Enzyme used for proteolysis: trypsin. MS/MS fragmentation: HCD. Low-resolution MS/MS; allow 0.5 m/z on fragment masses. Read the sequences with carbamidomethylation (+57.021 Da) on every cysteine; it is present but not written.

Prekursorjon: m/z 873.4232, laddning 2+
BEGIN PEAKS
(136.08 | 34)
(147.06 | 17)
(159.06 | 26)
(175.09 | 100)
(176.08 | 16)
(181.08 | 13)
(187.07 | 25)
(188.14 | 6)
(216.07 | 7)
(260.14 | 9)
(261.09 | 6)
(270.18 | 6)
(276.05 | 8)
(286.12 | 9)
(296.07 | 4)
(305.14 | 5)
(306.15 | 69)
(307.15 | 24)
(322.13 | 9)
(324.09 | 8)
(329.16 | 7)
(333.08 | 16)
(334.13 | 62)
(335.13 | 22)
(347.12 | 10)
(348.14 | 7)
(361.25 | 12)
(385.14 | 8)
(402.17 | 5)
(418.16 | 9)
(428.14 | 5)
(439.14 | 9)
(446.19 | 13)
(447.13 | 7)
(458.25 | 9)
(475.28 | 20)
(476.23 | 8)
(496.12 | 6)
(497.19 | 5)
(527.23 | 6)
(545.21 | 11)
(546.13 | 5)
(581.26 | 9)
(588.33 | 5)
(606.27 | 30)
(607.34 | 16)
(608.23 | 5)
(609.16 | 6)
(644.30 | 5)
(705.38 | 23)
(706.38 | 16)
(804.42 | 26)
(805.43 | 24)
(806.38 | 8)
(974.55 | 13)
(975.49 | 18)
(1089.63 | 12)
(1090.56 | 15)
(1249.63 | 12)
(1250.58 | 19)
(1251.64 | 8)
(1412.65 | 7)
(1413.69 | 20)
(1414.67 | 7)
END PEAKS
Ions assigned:
y1+ 147.06
y2+ 260.14
y3+ 361.25
y4+ 475.28
y5+ 606.27
y6+ 705.38
y7+ 804.42
y9+ 974.55
y10+ 1089.63
y10++ 545.21
y11+ 1249.63
y12+ 1412.65
b2+ 334.13
b3+ 497.19
y4-NH3+ 458.25
y5-H2O+ 588.33
a2+ 306.15
immonium Y 136.08
immonium W 159.06
y4+ isotope 476.23
Candidate sequences:
  FWYCDGIVVMNTLK - very strong, 99%
Mods: only the fixed ones | Monoisotopic mass: 1744.8317 Da | Matched intensity: 42% | Residues the ladder does not order: F1-W2, G6-I7